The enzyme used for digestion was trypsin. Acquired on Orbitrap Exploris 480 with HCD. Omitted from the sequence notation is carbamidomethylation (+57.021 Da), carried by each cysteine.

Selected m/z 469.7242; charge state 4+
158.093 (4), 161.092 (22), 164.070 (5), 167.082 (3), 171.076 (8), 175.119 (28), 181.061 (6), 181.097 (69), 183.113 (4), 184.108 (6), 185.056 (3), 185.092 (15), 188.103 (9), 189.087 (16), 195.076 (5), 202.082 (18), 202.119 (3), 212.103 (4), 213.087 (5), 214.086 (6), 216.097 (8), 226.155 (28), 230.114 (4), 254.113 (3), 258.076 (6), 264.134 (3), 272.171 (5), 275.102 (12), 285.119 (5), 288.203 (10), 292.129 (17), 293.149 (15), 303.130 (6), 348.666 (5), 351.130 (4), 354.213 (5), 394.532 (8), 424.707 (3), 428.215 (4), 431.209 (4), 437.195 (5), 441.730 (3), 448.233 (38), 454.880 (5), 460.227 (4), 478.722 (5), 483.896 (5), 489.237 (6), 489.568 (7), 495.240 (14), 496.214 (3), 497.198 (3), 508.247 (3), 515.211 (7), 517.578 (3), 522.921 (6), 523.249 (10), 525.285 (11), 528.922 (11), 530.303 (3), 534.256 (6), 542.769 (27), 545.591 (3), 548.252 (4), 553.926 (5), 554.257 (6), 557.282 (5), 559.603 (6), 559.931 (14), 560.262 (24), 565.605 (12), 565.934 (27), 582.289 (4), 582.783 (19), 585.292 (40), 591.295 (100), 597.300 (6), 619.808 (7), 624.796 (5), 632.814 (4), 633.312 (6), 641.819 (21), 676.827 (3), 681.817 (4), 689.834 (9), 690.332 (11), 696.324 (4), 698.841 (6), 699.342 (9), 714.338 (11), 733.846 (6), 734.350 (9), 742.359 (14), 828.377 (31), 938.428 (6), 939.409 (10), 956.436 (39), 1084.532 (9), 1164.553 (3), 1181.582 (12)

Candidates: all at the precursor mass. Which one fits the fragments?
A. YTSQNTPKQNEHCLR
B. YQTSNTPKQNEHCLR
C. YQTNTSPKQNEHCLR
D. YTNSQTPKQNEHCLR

YQTSNTPKQNEHCLR, choice B.

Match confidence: 0.99
Assigned peaks:
| m/z | ion |
|---|---|
| 158.09 | y1-NH3 |
| 161.09 | int TS-CO |
| 171.08 | int TS-H2O |
| 175.12 | y1 |
| 188.10 | int NT-CO |
| 189.09 | int TS |
| 202.08 | int SN |
| 202.12 | int QT-CO |
| 212.10 | int QT-H2O |
| 216.10 | int NT |
| 226.16 | int PK |
| 230.11 | int QT |
| 264.13 | a2 |
| 275.10 | b2-NH3 |
| 285.12 | int TSN-H2O |
| 288.20 | y2 |
| 292.13 | b2 |
| 293.15 | y4²⁺ |
| 303.13 | int TSN |
| 348.67 | y5-H2O²⁺ |
| 354.21 | int PKQ |
| 394.53 | y9³⁺ |
| 428.22 | y10³⁺ |
| 431.21 | y3-NH3 |
| 448.23 | y3 |
| 478.72 | y7²⁺ |
| 495.24 | y12³⁺ |
| 528.92 | y13³⁺ |
| 534.26 | y8-NH3²⁺ |
| 542.77 | y8²⁺ |
| 582.29 | y9-H2O²⁺ |
| 582.78 | y9-NH3²⁺ |
| 585.29 | y4 |
| 591.30 | y9²⁺ |
| 597.30 | int PKQNE |
| 632.81 | y10-H2O²⁺ |
| 633.31 | y10-NH3²⁺ |
| 641.82 | y10²⁺ |
| 689.83 | y11-H2O²⁺ |
| 690.33 | y11-NH3²⁺ |
| 696.32 | y5-H2O |
| 698.84 | y11²⁺ |
| 699.34 | y11²⁺ 13C |
| 714.34 | y5 |
| 733.85 | y12-NH3²⁺ |
| 734.35 | y12-NH3²⁺ 13C |
| 742.36 | y12²⁺ |
| 828.38 | y6 |
| 938.43 | y7-H2O |
| 939.41 | y7-NH3 |
| 956.44 | y7 |
| 1084.53 | y8 |
| 1164.55 | y9-NH3 |
| 1181.58 | y9 |